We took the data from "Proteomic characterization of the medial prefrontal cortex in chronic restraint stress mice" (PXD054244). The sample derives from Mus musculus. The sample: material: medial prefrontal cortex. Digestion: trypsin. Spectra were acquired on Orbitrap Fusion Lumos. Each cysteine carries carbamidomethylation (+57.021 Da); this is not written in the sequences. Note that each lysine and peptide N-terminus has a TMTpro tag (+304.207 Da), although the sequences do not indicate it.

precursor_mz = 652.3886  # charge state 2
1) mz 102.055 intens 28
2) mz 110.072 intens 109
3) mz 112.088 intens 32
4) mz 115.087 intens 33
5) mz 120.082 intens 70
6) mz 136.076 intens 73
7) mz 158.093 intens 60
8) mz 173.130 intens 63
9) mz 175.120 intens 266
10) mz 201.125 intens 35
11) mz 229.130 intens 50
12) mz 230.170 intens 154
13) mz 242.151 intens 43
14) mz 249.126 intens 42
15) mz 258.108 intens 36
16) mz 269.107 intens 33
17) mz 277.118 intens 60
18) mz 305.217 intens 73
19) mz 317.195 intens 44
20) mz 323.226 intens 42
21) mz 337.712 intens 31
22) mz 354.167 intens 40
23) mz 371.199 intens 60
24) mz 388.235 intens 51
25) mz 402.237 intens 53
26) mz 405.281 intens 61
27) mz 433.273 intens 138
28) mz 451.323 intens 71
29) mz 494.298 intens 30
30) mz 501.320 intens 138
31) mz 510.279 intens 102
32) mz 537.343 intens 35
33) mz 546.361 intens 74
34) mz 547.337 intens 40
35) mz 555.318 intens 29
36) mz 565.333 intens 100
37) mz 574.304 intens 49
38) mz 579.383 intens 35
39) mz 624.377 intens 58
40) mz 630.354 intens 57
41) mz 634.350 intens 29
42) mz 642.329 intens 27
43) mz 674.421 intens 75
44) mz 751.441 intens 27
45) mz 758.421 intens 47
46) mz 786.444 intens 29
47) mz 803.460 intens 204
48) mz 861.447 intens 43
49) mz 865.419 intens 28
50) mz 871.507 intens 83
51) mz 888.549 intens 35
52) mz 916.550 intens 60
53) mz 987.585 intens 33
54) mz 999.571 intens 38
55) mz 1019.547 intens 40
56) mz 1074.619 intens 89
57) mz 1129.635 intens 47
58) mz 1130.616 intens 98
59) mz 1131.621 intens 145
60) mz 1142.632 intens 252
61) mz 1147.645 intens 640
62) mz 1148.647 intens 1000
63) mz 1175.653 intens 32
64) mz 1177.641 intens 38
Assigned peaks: immonium E = 102.06, immonium R-17 = 112.09, y1-17 = 158.09, y1 = 175.12, y2-17 = 229.13, tag ion = 305.22, y3 = 317.20, y7-17^2+ = 371.20, y4 = 388.24, a1 = 405.28, b1 = 433.27, y5 = 501.32, b2 = 546.36, y6 = 630.35, b3 = 674.42, y7 = 758.42, b4-17 = 786.44, b4 = 803.46, y8 = 871.51, a5 = 888.55, b5 = 916.55, b6 = 987.59
Match: QLQEIAAAR
Assignment confidence: very high
Formula: C50[13C]7H99N15[15N]2O17
Theoretical neutral mass: 1302.7580 Da
Precursor mass error: +3.5 ppm
Share of listed intensity explained: 30%
Bonds covered: 7 of 8
Observed mass: 1302.763 Da
Residues whose order the peaks leave open: none